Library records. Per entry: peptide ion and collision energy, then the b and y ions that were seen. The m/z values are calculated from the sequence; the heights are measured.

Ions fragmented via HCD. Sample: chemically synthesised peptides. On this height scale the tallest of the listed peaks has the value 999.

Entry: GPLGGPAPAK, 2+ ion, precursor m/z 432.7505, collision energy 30
147.113	108	y1
155.081	621	b2
218.150	29	y2
268.166	83	b3
315.203	407	y3
325.187	67	b4
382.208	27	b5
404.240	172	y9++
483.293	118	y5
540.314	212	y6
550.298	29	b7
597.336	999	y7
710.420	510	y8

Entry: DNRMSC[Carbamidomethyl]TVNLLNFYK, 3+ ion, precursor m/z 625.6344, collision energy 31
147.113	141	y1
302.629	27	b5++
310.176	125	y2
386.178	43	b3
433.168	103	b7++
457.245	181	y3
517.219	97	b4
571.287	310	y4
596.266	117	b10++
604.251	256	b5
684.372	615	y5
745.363	162	y12++
764.281	192	b6
797.456	256	y6
865.329	639	b7
911.499	999	y7
964.398	217	b8
1010.567	111	y8
1078.440	178	b9

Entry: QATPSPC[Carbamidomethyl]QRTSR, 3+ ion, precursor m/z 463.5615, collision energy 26
175.119	9	y1
200.103	59	b2
301.151	31	b3
404.198	12	y6++
452.725	295	y7++
496.241	171	y8++
544.767	999	y9++
595.291	398	y10++
630.809	97	y11++

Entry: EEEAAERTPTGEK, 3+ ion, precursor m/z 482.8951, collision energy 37
147.113	668	y1
259.092	97	b2
266.142	43	y5++
276.155	103	y2
333.177	317	y3
394.717	191	y7++
434.225	160	y4
459.238	438	y8++
494.757	881	y9++
530.275	999	y10++
531.277	388	y5
594.796	431	y11++
632.325	127	y6
659.318	81	y12++
788.426	65	y7
917.469	92	y8
988.506	116	y9
1059.543	86	y10

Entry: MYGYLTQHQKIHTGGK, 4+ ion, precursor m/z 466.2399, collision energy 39
147.113	712	y1
204.134	418	y2
250.135	85	y5++
261.156	505	y3
295.111	110	b2
362.203	999	y4
455.232	67	b11+++
499.262	785	y5
503.283	552	y9++
504.276	82	y13+++
567.312	74	y10++
612.346	447	y6
617.836	352	y11++
674.378	360	y12++
740.441	382	y7
784.421	150	y14++
868.500	234	y8
1005.559	320	y9

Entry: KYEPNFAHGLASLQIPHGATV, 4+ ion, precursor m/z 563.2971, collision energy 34
110.071	408	imm H
118.086	798	y1
219.134	233	y2
292.166	82	b2
421.208	290	b3
484.251	310	y5
494.238	700	b8++
522.749	687	b9++
557.295	80	b15+++
579.291	665	b10++
581.304	999	y6
614.809	705	b11++
632.304	74	b5
635.332	73	b17+++
654.339	212	b18+++
658.325	916	b12++
678.018	127	b19+++
694.388	371	y7
714.867	272	b13++
778.896	467	b14++
822.447	79	y8
835.438	227	b15++
850.409	182	b7
987.468	69	b8

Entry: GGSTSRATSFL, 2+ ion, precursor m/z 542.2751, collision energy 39
115.050	142	b2
132.102	999	y1
202.082	110	b3
279.170	476	y2
303.130	32	b4
366.202	15	y3
485.254	49	y9++
546.263	297	b6
617.300	111	b7
694.388	80	y6
718.348	259	b8
781.420	369	y7
805.380	717	b9
882.468	188	y8
952.448	261	b10
969.500	72	y9

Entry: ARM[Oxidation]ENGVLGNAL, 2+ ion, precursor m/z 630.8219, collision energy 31
132.102	290	y1
203.139	216	y2
487.287	157	y5
565.275	526	b11++
675.288	331	b6
774.356	999	b7
887.440	682	b8
944.462	267	b9
1058.505	209	b10
1129.542	210	b11

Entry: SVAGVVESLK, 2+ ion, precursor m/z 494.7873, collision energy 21
147.113	19	y1
187.108	554	b2
258.145	122	b3
260.197	6	y2
315.166	38	b4
337.708	10	y6++
347.229	17	y3
401.737	138	y8++
414.235	50	b5
451.271	21	y9++
476.271	51	y4
513.303	8	b6
575.340	169	y5
642.346	6	b7
674.408	54	y6
731.430	264	y7
802.467	999	y8

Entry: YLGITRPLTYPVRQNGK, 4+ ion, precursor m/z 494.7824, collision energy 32
147.113	111	y1
204.134	44	y2
277.155	89	b2
334.176	13	b3
399.733	128	y7++
481.264	42	y8++
510.623	43	y13+++
510.965	22	b13+++
548.308	48	b5
548.318	48	y14+++
567.325	999	y15+++
602.337	42	y5
605.020	273	y16+++
636.857	28	y11++
701.405	36	y6
765.431	63	y13++
765.943	47	b13++
798.458	184	y7
850.484	82	y15++
961.521	15	y8

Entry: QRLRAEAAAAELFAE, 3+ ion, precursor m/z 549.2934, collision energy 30
148.060	363	y1
219.098	241	y2
366.166	22	y3
377.720	10	b6++
413.238	5	b7++
448.757	7	b8++
479.250	4	y4
484.275	25	b9++
519.794	60	b10++
584.315	734	b11++
640.857	999	b12++
714.391	545	b13++
749.910	158	b14++
825.469	5	b7
1167.623	4	b11
1280.707	5	b12